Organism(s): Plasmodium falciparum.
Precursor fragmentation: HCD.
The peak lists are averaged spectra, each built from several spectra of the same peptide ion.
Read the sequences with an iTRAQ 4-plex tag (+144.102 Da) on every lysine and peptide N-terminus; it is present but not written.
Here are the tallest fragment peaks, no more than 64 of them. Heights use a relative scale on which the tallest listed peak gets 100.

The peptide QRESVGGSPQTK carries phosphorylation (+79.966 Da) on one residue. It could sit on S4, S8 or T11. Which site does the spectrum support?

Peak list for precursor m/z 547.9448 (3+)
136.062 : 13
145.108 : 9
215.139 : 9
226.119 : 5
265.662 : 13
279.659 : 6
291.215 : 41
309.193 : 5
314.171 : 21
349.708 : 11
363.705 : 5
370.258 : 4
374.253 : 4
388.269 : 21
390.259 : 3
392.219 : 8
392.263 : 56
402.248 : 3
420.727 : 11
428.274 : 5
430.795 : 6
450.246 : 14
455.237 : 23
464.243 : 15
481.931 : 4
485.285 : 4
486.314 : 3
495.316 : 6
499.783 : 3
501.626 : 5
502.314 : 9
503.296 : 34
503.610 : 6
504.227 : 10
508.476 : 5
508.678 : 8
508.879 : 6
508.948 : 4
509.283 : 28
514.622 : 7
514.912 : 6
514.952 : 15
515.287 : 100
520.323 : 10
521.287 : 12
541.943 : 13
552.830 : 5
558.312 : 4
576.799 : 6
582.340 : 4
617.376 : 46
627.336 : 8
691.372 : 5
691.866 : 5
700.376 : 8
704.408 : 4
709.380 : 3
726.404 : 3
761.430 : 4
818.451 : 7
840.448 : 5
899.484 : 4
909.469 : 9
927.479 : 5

The observation of y5 at 704.408, y6 at 761.430 and y7 at 818.451 is consistent with S4 and inconsistent with S8. The signal assigned to y2 at 392.263, y3 at 520.323 and y4 at 617.376 is compatible with S4 and not with T11. The location is S4: QRES(ph)VGGSPQTK.

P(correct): 99%
Labelled peaks: 515.287 is precursor-H3PO4 3+ | 392.263 is y2 | 617.376 is y4 | 291.215 is y1 | 503.296 is y3-NH3 | 314.171 is b4-H3PO4 2+ | 464.243 is b8-H3PO4 2+ | 541.943 is precursor-H2O 3+ | 420.727 is b7-H3PO4 2+ | 504.227 is b8-H2O 2+ | 520.323 is y3 | 215.139 is b2 2+ | 145.108 is intact tag | 502.314 is y3-H2O | 392.219 is b6-H3PO4 2+ | 627.336 is b4-H3PO4 | 818.451 is y7 | 279.659 is b3 2+ | 576.799 is b10-H3PO4 2+ | 363.705 is b5-H3PO4 2+ | 927.479 is b8-H3PO4 | 840.448 is b7-H3PO4 | 226.119 is internal-PQ | 309.193 is y4 2+ | 558.312 is b3 | 761.430 is y6 | 374.253 is y2-H2O | 704.408 is y5 | 726.404 is b5-H3PO4